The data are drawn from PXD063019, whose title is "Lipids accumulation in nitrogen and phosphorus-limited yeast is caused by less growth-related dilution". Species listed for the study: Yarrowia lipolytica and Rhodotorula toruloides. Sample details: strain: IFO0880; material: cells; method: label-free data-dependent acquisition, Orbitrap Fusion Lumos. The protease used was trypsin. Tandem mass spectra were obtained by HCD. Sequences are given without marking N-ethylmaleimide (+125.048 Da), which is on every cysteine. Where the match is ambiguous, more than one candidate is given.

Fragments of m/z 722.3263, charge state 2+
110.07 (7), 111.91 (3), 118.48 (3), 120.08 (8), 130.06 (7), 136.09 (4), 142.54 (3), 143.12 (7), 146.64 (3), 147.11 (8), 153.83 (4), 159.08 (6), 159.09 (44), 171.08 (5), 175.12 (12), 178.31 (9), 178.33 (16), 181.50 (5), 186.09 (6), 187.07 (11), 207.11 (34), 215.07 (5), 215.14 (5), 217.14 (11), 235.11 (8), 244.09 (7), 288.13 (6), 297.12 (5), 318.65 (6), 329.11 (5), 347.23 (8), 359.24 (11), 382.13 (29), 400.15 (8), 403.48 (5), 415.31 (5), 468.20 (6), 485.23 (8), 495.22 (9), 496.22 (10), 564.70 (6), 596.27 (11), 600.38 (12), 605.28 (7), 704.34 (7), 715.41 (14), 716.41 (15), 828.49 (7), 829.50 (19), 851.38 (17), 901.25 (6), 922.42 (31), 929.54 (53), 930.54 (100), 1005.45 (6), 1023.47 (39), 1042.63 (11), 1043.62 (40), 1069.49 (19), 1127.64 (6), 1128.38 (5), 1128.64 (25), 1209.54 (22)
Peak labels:
y1 +K: 147.11
y3 +LS: 347.23
y7: 851.38
y8 +A: 922.42
y9 +T: 1023.47
y10 +W: 1209.54
y10^2+: 605.28
b2 +SF: 235.11
y6-H2O: 704.34
y9-H2O: 1005.45
y10-H2O^2+: 596.27
a2: 207.11
imm F: 120.08
imm W: 159.09
Ranking:
1. SFWTAEEMDLSK (prob. 80%)
2. SFWTAEEMDISK (prob. 20%)
These differ only by I and L, which have the same mass.
Neutral mass: 1442.638 Da